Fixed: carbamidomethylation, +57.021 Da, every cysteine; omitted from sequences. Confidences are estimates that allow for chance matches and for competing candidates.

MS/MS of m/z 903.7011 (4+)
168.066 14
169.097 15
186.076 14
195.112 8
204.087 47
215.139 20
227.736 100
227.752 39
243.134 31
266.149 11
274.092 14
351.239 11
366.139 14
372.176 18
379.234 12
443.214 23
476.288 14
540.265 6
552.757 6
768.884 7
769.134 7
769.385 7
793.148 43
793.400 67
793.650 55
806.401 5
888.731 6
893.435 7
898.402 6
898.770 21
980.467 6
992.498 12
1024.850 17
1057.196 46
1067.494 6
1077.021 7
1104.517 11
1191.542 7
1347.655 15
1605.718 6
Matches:
- LEEAPPPALPPPPRPVPDKDTSNESSSGSATQNTK | fairly confident
PTMs: none
Elemental formula: C154H247N43O57
Share of listed intensity explained: 35%
Bond coverage: 10 of 34
Residues whose order the peaks leave open: L1-E2, P7-L9, P10-E24, G28-K35
Peak identities: 215.139 a2; 243.134 b2; 266.149 internal-APP; 372.176 b3; 379.234 internal-PPAL; 443.214 b4; 476.288 internal-PPPAL; 540.265 b5; 806.401 y8; 893.435 y9; 898.770 y26^3; 980.467 y10; 992.498 y29^3; 1024.850 y30^3; 1057.196 y31^3; 1067.494 y11; 1347.655 y26^2

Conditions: The digesting enzyme was trypsin. Fragmentation used: HCD.